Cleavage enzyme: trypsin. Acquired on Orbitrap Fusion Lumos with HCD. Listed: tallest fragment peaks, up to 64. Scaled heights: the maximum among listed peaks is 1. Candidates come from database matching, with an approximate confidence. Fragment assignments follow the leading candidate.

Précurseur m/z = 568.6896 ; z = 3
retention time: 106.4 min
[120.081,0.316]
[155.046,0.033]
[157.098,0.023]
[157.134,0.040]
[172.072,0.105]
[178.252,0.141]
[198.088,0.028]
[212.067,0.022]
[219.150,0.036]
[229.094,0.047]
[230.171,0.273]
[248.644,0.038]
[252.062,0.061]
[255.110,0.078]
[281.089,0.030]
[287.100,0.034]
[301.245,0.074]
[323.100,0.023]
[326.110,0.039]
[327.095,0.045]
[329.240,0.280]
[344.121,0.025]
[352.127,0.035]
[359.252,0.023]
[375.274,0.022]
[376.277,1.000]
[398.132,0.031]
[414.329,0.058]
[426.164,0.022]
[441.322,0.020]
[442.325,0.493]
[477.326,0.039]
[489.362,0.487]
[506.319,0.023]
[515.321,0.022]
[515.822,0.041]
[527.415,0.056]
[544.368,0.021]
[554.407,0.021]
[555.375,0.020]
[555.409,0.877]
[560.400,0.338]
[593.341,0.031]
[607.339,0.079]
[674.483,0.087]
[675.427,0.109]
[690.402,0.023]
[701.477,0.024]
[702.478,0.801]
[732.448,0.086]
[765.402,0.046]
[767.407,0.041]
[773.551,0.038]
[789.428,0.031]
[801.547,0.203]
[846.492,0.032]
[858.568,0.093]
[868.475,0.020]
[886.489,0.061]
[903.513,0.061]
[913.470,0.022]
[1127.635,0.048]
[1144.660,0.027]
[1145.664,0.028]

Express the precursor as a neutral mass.
1703.047 Da [(m/z − 1.00728) × 3].

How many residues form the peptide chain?
It contains 12 residues.

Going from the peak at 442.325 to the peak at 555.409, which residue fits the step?
The residue mass of leucine or isoleucine (L/I) is 113.084, which matches the gap of 113.084.

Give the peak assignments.
y1 376.277, b3 555.409, b4 702.478, b2 442.325, y2 489.362, y3 560.400, F immonium 120.081, b1 329.240, intact tag 230.171, b5 801.547, y4 675.427, int(GN) 172.072, b6 858.568, a4 674.483, y5 732.448, a1 301.245, y7 903.513, y7-NH3 886.489, a2 414.329, a3 527.415, b9-NH3 1127.635, int(GNG) 229.094, a5 773.551, int(NGD) 287.100, y6 846.492, b9 iso1 1145.664, b9 1144.660, int(GNGD) 344.121, int(VG) 157.098, y1-NH3 359.252

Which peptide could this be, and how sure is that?
[TMT6plex]-VIIFVGNGDAIK[TMT6plex]
Estimated confidence: confident

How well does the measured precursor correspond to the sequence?
A theoretical m/z of 568.6869 puts the error at +4.8 ppm.

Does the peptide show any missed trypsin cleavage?
It has none.